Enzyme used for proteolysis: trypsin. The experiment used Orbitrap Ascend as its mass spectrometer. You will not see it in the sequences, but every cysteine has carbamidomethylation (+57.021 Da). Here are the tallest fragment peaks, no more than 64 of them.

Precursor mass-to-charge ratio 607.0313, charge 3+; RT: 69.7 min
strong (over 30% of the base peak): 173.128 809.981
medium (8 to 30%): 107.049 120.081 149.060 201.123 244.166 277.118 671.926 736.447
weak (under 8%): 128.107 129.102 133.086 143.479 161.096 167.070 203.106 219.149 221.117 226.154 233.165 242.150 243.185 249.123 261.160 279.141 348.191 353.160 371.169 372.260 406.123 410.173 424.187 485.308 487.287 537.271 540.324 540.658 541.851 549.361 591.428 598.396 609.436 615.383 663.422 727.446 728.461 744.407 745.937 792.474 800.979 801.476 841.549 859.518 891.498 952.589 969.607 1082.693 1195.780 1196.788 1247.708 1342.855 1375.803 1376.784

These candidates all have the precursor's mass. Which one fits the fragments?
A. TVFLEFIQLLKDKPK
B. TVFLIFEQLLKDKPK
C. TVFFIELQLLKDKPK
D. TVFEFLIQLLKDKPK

D = TVFEFLIQLLKDKPK. b and y ion matches: 15 for A, 13 for B, 15 for C and 19 for D.

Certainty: confident, 99%
Fragment annotation: 809.981 -> y13 2+, 173.128 -> a2, 671.926 -> y11 2+, 201.123 -> b2, 736.447 -> y12 2+, 277.118 -> int. FE, 120.081 -> imm(F), 244.166 -> y2, 969.607 -> y8, 249.123 -> int. FE-CO, 1082.693 -> y9, 598.396 -> y10 2+, 424.187 -> int. FEF, 801.476 -> y13-NH3 2+, 540.658 -> y13 3+ iso1, 129.102 -> y1-H2O, 841.549 -> y7, 615.383 -> y5, 541.851 -> y9 2+, 372.260 -> y3, 728.461 -> y6, 800.979 -> y13-H2O 2+, 952.589 -> y8-NH3, 727.446 -> y12-H2O 2+, 540.324 -> y13 3+, 487.287 -> y4, 226.154 -> y2-H2O, 537.271 -> int. FEFL, 348.191 -> b3, 485.308 -> y8 2+, 233.165 -> int. FL-CO, 1196.788 -> y10 iso1, 1342.855 -> y11, 1195.780 -> y10, 242.150 -> int. IQ, 261.160 -> int. FL, 859.518 -> y14 2+